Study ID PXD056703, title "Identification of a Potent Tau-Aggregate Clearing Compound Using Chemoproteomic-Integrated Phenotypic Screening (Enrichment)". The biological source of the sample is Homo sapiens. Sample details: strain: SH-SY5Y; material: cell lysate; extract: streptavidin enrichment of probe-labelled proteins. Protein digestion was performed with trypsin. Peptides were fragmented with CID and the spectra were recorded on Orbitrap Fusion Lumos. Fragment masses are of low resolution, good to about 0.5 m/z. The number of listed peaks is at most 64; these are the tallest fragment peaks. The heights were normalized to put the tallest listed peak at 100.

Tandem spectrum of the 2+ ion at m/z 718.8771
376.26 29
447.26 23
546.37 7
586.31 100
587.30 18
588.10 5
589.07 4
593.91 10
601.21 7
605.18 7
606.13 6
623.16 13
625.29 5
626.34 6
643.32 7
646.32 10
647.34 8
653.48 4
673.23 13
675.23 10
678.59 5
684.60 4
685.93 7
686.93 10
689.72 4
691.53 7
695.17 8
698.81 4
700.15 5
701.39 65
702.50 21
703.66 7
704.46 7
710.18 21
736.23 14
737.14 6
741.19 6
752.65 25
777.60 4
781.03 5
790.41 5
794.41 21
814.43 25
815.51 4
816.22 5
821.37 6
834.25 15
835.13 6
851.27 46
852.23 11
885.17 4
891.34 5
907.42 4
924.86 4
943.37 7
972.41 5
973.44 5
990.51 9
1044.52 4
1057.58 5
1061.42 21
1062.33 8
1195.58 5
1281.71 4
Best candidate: SYENELDPLK[TMT6plex] (0.99)
PTMs: a TMT 6/10/11-plex tag on K10; Mass error: -0.1 ppm; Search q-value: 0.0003; From protein: DNA repair protein RAD50 (RAD50, Q92878); Residues: 243-252; Protein's organism: Homo sapiens; Measured neutral mass: 1435.740 Da; Order not fixed by the main ion series: N4-E5, P8-L9
Assignments:
376.26 29 y1
447.26 23 ?
546.37 7 ?
586.31 100 y3
587.30 18 y3 isotope
588.10 5 ?
589.07 4 ?
593.91 10 y8++
601.21 7 ?
605.18 7 b5-H2O
606.13 6 ?
623.16 13 b5
625.29 5 ?
626.34 6 ?
643.32 7 ?
646.32 10 ?
647.34 8 ?
653.48 4 ?
673.23 13 ?
675.23 10 y9++
678.59 5 ?
684.60 4 ?
685.93 7 ?
686.93 10 ?
689.72 4 ?
691.53 7 ?
695.17 8 ?
698.81 4 ?
700.15 5 ?
701.39 65 y4
702.50 21 y4 isotope
703.66 7 ?
704.46 7 ?
710.18 21 ?
736.23 14 b6
737.14 6 b6 isotope
741.19 6 ?
752.65 25 ?
777.60 4 ?
781.03 5 ?
790.41 5 ?
794.41 21 ?
814.43 25 y5
815.51 4 y5 isotope
816.22 5 ?
821.37 6 ?
834.25 15 b7-NH3
835.13 6 b7-NH3 isotope
851.27 46 b7
852.23 11 b7 isotope
885.17 4 ?
891.34 5 ?
907.42 4 ?
924.86 4 ?
943.37 7 ?
972.41 5 ?
973.44 5 ?
990.51 9 ?
1044.52 4 ?
1057.58 5 y7
1061.42 21 b9
1062.33 8 b9 isotope
1195.58 5 ?
1281.71 4 ?